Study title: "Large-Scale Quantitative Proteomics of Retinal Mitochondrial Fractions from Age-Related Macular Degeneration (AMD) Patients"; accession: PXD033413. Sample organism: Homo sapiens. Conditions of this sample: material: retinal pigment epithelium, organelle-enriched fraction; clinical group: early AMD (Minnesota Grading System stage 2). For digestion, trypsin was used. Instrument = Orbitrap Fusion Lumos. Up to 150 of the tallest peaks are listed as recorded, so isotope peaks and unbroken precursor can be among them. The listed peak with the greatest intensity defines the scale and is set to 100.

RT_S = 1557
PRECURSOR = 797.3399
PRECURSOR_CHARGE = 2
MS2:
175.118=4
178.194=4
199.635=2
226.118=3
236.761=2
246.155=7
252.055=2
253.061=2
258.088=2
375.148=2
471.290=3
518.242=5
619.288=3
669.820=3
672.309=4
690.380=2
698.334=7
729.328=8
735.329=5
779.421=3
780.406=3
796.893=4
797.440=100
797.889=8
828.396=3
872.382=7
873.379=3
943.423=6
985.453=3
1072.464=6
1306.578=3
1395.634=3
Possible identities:
* ASESFEDVGHSSDAR [99%]
Molecular formula: C64H96N20O28; Monoisotopic mass: 1592.6703 Da; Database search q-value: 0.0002; From protein: Cytochrome b5 type B (CYB5B, O43169); Position in protein: 74-88; Protein's organism: Homo sapiens; Precursor neutral mass: 1592.665 Da; Peptide ends: one end was not made by the enzyme
Peak identities:
  729.33 y7
  246.16 y2
  943.42 y9
  1072.46 y10
  175.12 y1
  672.31 y6
  828.40 y8
  1306.58 y12
  375.15 b4